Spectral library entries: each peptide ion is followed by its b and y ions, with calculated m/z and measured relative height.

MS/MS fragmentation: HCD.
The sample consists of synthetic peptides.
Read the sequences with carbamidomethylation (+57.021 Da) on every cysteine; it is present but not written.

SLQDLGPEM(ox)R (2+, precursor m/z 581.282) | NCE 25
175.119: 3.8 <y1>
201.123: 19.1 <b2>
303.139: 3.0 <y5++>
322.154: 3.0 <y2>
329.182: 10.4 <b3>
359.681: 3.1 <y6++>
444.209: 21.7 <b4>
481.224: 28.6 <y8++>
537.766: 1.9 <y9++>
548.250: 33.4 <y4>
557.293: 13.2 <b5>
605.271: 100.0 <y5>
614.314: 6.8 <b6>
718.355: 22.0 <y6>
833.382: 37.8 <y7>
961.441: 16.4 <y8>

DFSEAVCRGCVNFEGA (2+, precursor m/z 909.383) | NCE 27
147.076: 17.7 <y2>
263.103: 51.0 <b2>
276.119: 53.1 <y3>
350.135: 37.2 <b3>
423.187: 53.4 <y4>
479.177: 23.3 <b4>
537.230: 30.0 <y5>
550.214: 75.0 <b5>
591.737: 16.3 <b10++>
636.299: 14.3 <y6>
641.271: 28.2 <b11++>
649.283: 27.8 <b6>
698.293: 45.9 <b12++>
771.827: 97.4 <b13++>
965.415: 41.1 <b8>
1009.452: 23.1 <y9>
1022.436: 33.5 <b9>
1169.483: 71.1 <y10>
1182.467: 50.6 <b10>
1268.551: 26.0 <y11>
1281.535: 100.0 <b11>
1339.588: 27.0 <y12>
1395.578: 46.8 <b12>

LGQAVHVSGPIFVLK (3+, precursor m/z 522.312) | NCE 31
147.113: 18.9 <y1>
171.113: 16.8 <b2>
260.197: 18.0 <y2>
299.171: 8.5 <b3>
303.672: 3.6 <b6++>
359.265: 2.5 <y3>
473.759: 2.0 <b10++>
506.334: 5.7 <y4>
548.829: 24.0 <y10++>
598.364: 3.9 <y11++>
606.336: 4.2 <b6>
633.882: 18.6 <y12++>
697.911: 15.5 <y13++>
726.422: 100.0 <y14++>
773.492: 10.0 <y7>
860.524: 26.0 <y8>
946.510: 6.5 <b10>
959.592: 13.0 <y9>
1096.651: 9.1 <y10>

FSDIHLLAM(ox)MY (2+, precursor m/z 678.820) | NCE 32
182.081: 46.4 <y1>
235.108: 7.4 <b2>
313.122: 42.4 <y2>
350.135: 14.8 <b3>
357.184: 2.8 <b6++>
413.727: 3.9 <b7++>
449.245: 16.9 <b8++>
460.157: 11.3 <y3>
463.219: 3.4 <b4>
522.763: 11.2 <b9++>
531.194: 3.0 <y4>
600.278: 40.8 <b5>
713.362: 66.1 <b6>
826.446: 42.6 <b7>
894.421: 3.7 <y7>
897.483: 100.0 <b8>
1007.505: 1.7 <y8>
1044.518: 64.0 <b9>
1122.532: 3.2 <y9>
1175.559: 7.2 <b10>
1209.564: 2.9 <y10>

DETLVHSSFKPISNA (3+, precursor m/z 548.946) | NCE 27
204.098: 5.2 <y2>
245.077: 50.2 <b2>
291.130: 3.9 <y3>
346.124: 8.3 <b3>
459.209: 2.6 <b4>
501.267: 9.2 <y5>
544.280: 24.9 <y10++>
558.277: 1.5 <b5>
593.814: 15.8 <y11++>
629.362: 3.1 <y6>
650.356: 17.4 <y12++>
677.854: 2.1 <b12++>
695.336: 2.4 <b6>
700.880: 100.0 <y13++>
721.370: 3.8 <b13++>
765.402: 3.3 <y14++>
776.430: 3.2 <y7>
778.391: 4.8 <b14++>
782.368: 0.8 <b7>
863.462: 4.1 <y8>
869.400: 0.9 <b8>
950.494: 9.0 <y9>
1016.468: 1.5 <b9>
1087.553: 2.8 <y10>
1144.563: 0.9 <b10>

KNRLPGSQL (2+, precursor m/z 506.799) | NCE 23
132.102: 5.0 <y1>
260.160: 7.0 <y2>
347.193: 3.2 <y3>
377.222: 3.3 <b7++>
399.246: 7.3 <b3>
441.251: 100.0 <b8++>
501.267: 46.0 <y5>
512.330: 44.0 <b4>
614.351: 5.5 <y6>
666.405: 7.3 <b6>
770.452: 7.0 <y7>
884.495: 42.0 <y8>

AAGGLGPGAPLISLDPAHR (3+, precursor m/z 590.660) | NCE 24
143.081: 6.4 <b2>
240.638: 5.4 <y4++>
257.124: 9.4 <b4>
370.208: 14.8 <b5>
427.230: 10.6 <b6>
480.268: 24.0 <y4>
559.819: 22.4 <y10++>
581.304: 8.3 <b8>
595.295: 11.1 <y5>
672.375: 75.1 <y13++>
700.886: 100.0 <y14++>
708.379: 8.6 <y6>
757.428: 10.1 <y15++>
785.939: 10.1 <y16++>
795.411: 17.4 <y7>
814.449: 29.7 <y17++>
862.478: 7.1 <b11>
908.495: 6.0 <y8>
1118.632: 9.9 <y10>

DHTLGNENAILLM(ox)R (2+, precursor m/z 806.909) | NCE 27
175.119: 7.4 <y1>
253.093: 100.0 <b2>
322.154: 6.3 <y2>
354.141: 51.1 <b3>
435.238: 10.8 <y3>
467.225: 15.2 <b4>
524.246: 8.6 <b5>
548.323: 17.1 <y4>
573.800: 0.6 <y10++>
638.289: 6.1 <b6>
661.407: 5.7 <y5>
680.866: 3.4 <y12++>
732.444: 5.7 <y6>
749.396: 14.3 <y13++>
767.332: 6.4 <b7>
846.487: 10.0 <y7>
881.375: 2.9 <b8>
952.412: 6.8 <b9>
975.529: 9.1 <y8>
1065.496: 10.8 <b10>
1089.572: 10.1 <y9>
1146.594: 49.6 <y10>
1178.580: 6.4 <b11>
1259.678: 31.9 <y11>
1291.664: 3.5 <b12>
1360.725: 33.5 <y12>
1438.699: 1.3 <b13>

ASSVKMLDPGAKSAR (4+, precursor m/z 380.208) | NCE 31
159.076: 4.6 <b2>
175.119: 9.3 <y1>
229.470: 0.3 <y7+++>
231.145: 0.8 <y4++>
246.156: 1.3 <y2>
266.664: 1.1 <y5++>
295.174: 6.5 <y6++>
333.188: 7.1 <y3>
343.701: 100.0 <y7++>
349.187: 0.8 <y10+++>
391.885: 0.6 <y11+++>
401.214: 3.6 <y8++>
453.919: 0.9 <y13+++>
457.756: 1.6 <y9++>
461.283: 5.8 <y4>
465.242: 0.7 <b9++>
482.929: 0.9 <y14+++>
523.277: 4.2 <y10++>
532.320: 6.1 <y5>
587.324: 5.3 <y11++>
589.342: 17.2 <y6>
604.312: 1.2 <b6>
686.394: 7.2 <y7>
801.421: 1.6 <y8>
914.505: 0.9 <y9>
1045.546: 0.7 <y10>